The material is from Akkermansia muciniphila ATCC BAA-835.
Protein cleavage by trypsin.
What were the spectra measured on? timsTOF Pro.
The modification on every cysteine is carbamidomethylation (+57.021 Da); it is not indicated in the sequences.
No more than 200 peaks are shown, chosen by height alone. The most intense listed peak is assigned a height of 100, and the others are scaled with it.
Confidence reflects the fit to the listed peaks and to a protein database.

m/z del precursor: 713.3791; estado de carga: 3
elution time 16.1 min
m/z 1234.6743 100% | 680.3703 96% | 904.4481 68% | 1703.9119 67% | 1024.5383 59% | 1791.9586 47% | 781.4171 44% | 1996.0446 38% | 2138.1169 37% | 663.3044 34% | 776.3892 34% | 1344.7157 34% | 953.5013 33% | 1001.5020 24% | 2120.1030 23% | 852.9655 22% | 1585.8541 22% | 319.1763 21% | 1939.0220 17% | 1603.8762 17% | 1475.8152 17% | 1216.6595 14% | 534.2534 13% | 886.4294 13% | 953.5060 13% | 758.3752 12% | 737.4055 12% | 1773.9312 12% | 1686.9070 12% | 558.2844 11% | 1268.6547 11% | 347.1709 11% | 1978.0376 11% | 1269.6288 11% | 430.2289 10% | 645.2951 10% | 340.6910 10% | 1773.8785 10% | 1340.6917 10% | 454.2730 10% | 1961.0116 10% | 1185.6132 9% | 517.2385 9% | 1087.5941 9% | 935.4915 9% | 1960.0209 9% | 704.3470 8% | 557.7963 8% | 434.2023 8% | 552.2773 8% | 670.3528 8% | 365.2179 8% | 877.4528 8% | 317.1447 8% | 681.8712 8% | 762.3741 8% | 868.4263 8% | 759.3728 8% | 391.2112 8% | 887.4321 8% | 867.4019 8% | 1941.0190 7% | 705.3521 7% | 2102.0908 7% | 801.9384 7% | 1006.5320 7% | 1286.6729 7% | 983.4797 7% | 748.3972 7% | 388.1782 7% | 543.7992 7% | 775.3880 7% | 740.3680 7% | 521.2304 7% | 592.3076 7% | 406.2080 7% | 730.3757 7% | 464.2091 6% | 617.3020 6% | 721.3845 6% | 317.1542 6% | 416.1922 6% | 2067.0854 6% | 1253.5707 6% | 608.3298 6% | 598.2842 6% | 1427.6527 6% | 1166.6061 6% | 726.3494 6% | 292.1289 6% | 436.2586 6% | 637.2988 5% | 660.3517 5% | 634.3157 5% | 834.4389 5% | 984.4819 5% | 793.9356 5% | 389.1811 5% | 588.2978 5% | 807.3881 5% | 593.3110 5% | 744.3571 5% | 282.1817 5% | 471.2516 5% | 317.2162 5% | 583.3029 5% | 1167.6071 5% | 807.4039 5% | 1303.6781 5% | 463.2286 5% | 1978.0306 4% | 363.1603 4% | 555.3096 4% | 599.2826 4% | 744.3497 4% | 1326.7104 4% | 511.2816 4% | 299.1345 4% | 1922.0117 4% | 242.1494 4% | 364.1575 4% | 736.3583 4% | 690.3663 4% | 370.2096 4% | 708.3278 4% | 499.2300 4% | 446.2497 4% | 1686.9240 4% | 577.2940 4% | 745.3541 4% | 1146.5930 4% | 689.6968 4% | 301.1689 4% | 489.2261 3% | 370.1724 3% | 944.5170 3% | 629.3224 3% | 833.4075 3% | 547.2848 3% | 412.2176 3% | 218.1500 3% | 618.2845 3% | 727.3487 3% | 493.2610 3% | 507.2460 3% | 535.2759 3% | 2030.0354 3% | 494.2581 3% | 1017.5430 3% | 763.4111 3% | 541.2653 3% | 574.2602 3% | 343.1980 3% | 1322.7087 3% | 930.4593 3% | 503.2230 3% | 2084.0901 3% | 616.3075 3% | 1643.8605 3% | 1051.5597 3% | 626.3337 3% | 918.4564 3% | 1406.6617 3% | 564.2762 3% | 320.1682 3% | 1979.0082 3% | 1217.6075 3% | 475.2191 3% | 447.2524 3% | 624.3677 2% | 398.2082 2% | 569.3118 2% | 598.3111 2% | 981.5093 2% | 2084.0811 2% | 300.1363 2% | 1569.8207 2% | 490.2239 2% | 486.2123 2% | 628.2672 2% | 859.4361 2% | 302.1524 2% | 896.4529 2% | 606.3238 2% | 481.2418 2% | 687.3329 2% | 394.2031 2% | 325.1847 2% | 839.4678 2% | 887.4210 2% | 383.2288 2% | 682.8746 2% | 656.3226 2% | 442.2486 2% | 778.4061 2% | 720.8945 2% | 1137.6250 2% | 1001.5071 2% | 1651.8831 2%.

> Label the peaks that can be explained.
y2 (218.1500) | internal-QI (242.1494) | internal-PIA (282.1817) | internal-GFS (292.1289) | internal-STQ-H2O (299.1345) | internal-STQ (317.1447) | y3 (317.2162) | a4 (319.1763) | internal-TQI-H2O (325.1847) | y6^2+ (340.6910) | internal-TQI (343.1980) | b4 (347.1709) | internal-PEH (364.1575) | internal-QIQ (370.2096) | internal-PIAT (383.2288) | y7^2+ (391.2112) | a5 (406.2080) | b5-H2O (416.1922) | internal-STQI (430.2289) | b5 (434.2023) | y4 (454.2730) | internal-PEHV (463.2286) | internal-FSTQ (464.2091) | internal-TQIQ (471.2516) | b6-H2O (517.2385) | internal-PIATAT (555.3096) | y11^2+ (569.3118) | b7-H2O (645.2951) | b7 (663.3044) | y6 (680.3703) | y13^2+ (681.8712) | y20^3+ (689.6968) | a8 (748.3972) | b8-H2O (758.3752) | b8-H2O 13C (759.3728) | y7-H2O (763.4111) | b8 (776.3892) | y7 (781.4171) | y15-NH3^2+ (793.9356) | y8-H2O (834.4389) | y16^2+ (852.9655) | b9-H2O (886.4294) | b9-NH3 (887.4210) | b9-H2O 13C (887.4321) | b9 (904.4481) | y9-H2O (935.4915) | y9 (953.5060) | b10 (1001.5020) | y10-H2O (1006.5320) | y10 (1024.5383) | y11 (1137.6250) | b12 (1185.6132) | y12-H2O (1216.6595) | y12 (1234.6743) | b13-H2O (1268.6547) | b13 (1286.6729) | b14-NH3 (1340.6917) | y13-H2O (1344.7157) | y14 (1475.8152) | y15-H2O (1585.8541) | y15 (1603.8762) | y16-H2O (1686.9070) | y17-H2O (1773.9312) | y17 (1791.9586) | y18-NH3 (1922.0117) | y18 (1939.0220) | y19-H2O (1978.0376) | y19-NH3 (1979.0082) | y19 (1996.0446) | y20 (2067.0854) | precursor (2138.1169)

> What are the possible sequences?
AAGFSTQIQPIATATPEHVAK (99%)